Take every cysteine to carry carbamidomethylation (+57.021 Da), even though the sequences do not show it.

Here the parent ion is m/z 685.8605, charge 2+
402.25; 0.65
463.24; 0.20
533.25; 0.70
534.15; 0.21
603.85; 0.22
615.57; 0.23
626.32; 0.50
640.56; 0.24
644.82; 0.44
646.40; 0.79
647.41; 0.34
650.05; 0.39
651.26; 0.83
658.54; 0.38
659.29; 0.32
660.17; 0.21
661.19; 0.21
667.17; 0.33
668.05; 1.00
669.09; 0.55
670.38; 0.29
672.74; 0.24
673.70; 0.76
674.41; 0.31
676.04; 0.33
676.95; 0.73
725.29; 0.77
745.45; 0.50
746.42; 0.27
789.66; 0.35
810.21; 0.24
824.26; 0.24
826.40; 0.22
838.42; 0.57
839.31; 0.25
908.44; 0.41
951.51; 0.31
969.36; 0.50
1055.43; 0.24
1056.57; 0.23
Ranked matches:
- SDIFYVIMNLR (confidence 99%)
Mods: none
Theoretical neutral mass: 1369.7064 Da
Precursor mass error: +0.0 ppm
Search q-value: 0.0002
Observed mass: 1369.706 Da
Residues the ladder does not order: S1-F4, N9-R11
Explained peaks: 646.40 -> y5, 725.29 -> b6, 676.95 -> parent-H2O^2, 533.25 -> y4, 402.25 -> y3, 838.42 -> b7, 745.45 -> y6, 969.36 -> b8, 626.32 -> b5, 908.44 -> y7, 647.41 -> y5+i, 746.42 -> y6+i, 839.31 -> b7+i, 1055.43 -> y8 or a9, 534.15 -> y4+i, 463.24 -> b4

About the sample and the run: Digest: trypsin. Fragmentation by CID. Expect fragment mass errors of up to 0.5 m/z.